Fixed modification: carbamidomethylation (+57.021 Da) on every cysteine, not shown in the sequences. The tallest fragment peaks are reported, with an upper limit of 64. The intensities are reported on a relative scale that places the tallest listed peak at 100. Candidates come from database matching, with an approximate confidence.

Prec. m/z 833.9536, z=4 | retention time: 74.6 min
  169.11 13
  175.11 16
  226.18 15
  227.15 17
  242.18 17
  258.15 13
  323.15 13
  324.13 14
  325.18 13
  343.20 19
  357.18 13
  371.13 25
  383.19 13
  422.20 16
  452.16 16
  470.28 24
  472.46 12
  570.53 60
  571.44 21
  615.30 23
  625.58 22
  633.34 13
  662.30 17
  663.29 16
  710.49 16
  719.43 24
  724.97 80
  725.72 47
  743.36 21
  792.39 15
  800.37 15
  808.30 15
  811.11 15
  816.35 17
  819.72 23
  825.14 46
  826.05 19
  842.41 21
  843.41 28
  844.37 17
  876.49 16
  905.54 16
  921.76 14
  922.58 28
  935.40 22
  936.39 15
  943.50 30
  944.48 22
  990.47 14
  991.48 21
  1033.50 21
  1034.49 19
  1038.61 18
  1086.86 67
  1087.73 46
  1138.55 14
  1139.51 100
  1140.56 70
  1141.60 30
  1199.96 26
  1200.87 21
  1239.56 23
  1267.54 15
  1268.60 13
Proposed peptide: SSVTLYVNAPEPPQVLQELQPVTVQSGKPAR, probability 90%
Chemical formula: C148H242N40O47
Calculated monoisotopic mass: 3331.7776 Da
Mass error: +2.3 ppm
Backbone bonds with an ion: 12 of 30
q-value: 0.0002
Protein: Titin (TTN, Q8WZ42)
Precursor neutral mass: 3331.785 Da
Peak labels:
- 175.11: y1
- 343.20: y3
- 357.18: b4-H2O
- 470.28: b5-H2O
- 472.46: y9^2
- 570.53: y11^2
- 615.30: y6
- 633.34: b6-H2O
- 724.97: y20^3
- 743.36: y7
- 792.39: b15^2
- 800.37: y22^3
- 819.72: y15^2
- 842.41: y8
- 876.49: y16^2
- 935.40: b9
- 936.39: b9+i
- 943.50: y9
- 944.48: y9+i
- 1033.50: b19^2
- 1086.86: y20^2
- 1139.51: y11
- 1140.56: y11+i
- 1267.54: y12
- 1268.60: y12+i

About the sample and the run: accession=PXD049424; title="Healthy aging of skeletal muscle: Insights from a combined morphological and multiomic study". The biological source of the sample is Homo sapiens. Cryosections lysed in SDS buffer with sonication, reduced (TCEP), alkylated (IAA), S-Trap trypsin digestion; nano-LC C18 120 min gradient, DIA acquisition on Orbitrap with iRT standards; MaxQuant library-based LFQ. Sample conditions: material: skeletal muscle biopsy; clinical group: healthy (no neuromuscular disorder); extract: whole tissue protein lysate, tryptic digest. Proteins were subjected to digestion with trypsin. Instrument = Orbitrap Fusion Lumos; fragmentation = HCD. The fragment scans are low resolution (about ±0.5 m/z).